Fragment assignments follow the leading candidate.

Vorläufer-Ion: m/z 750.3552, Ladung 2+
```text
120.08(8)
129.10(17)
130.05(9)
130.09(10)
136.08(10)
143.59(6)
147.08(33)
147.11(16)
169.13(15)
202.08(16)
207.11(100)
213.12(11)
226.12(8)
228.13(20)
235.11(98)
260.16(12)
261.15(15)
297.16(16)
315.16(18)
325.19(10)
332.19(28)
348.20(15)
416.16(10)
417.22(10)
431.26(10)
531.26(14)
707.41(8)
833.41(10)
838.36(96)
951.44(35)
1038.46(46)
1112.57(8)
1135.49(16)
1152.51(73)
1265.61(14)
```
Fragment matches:
147.11	y1 +K
261.15	y2 +N
332.19	y3 +A
431.26	y4 +V
838.36	y7 +SC(cam)C(cam)
951.44	y8 +I
1038.46	y9 +S
1152.51	y10 +N
1265.61	y11 +I
235.11	b2 +SF
348.20	b3 +I
129.10	y1-18
130.09	y1-17
315.16	y3-17
1135.49	y10-17
531.26	b5-18
207.11	a2
202.08	NS internal
228.13	IN internal
120.08	imm F
Possible sequences:
1) SFINSISC(cam)C(cam)VANK: 99%
Modifications: carbamidomethylation on C8 and carbamidomethylation on C9
Cleavages seen: 9 of 12
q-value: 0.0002
Organism: Aspergillus oryzae
Residues the ladder does not order: S1-F2, S7-C9

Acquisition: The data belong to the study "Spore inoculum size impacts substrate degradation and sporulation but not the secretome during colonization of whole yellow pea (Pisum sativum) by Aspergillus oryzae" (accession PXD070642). Organisms in this study: Lathyrus oleraceus and Aspergillus oryzae RIB40. Recorded for this sample: material: aqueous extract of colonized pea; time: 7 days; medium: whole yellow pea (solid-state fermentation). Proteins were subjected to digestion with trypsin. Measured on Orbitrap Exploris 480.